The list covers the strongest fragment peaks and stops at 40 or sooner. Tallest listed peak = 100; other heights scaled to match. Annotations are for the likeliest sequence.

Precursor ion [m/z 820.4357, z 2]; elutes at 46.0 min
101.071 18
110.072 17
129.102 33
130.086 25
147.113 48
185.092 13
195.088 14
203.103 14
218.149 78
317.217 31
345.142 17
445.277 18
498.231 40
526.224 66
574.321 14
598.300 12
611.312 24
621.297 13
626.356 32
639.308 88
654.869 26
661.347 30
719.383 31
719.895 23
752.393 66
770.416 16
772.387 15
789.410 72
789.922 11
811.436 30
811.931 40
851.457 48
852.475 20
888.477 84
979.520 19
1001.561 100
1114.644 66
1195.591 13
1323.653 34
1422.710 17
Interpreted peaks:
- 147.113: y_1 +K
- 218.149: y_2 +A
- 317.217: y_3 +V
- 445.277: y_4 +Q
- 574.321: y_5 +E
- 661.347: y_6 +S
- 789.410: y_7 +Q
- 888.477: y_8 +V
- 1001.561: y_9 +L
- 1114.644: y_10 +L
- 626.356: y_11++ +H
- 654.869: y_12++ +G
- 719.383: y_13++ +E
- 203.103: b_2 +TT
- 526.224: b_5 +EGH
- 639.308: b_6 +L
- 752.393: b_7 +L
- 851.457: b_8 +V
- 979.520: b_9 +Q
- 1195.591: b_11 +SE
- 598.300: b_11++
- 1323.653: b_12 +Q
- 1422.710: b_13 +V
- 129.102: y_1-H2O
- 130.086: y_1-NH3
- 772.387: y_7-NH3
- 185.092: b_2-H2O
- 621.297: b_6-H2O
- 498.231: a_5
- 611.312: a_6
- 811.436: precursor-H2O++
- 195.088: int GH
- 345.142: int QSE
- 101.071: Imm-Q
- 110.072: Imm-H
- 811.931: precursor-H2O++ isotope
Suggested sequence: TTEGHLLVQSEQVAK (near certain)
Modified residues: none; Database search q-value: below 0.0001; From protein: Ribonuclease (AXG93_1027s1120, A0A176W327); Observed mass: 1638.857 Da

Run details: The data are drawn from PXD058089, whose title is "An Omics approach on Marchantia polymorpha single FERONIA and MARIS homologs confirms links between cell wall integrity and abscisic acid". Species of origin: Marchantia polymorpha. Experimental condition: run type: fraction series; material: thallus with rhizoids; pooled conditions: Tak-1, Tak-2, Mpfer-1, Mpmri-1; extract: strong cation exchange fractionation; fraction: SCX fraction 8. The sample was digested using trypsin. Fragmentation was carried out by HCD, with Q Exactive Plus as the instrument.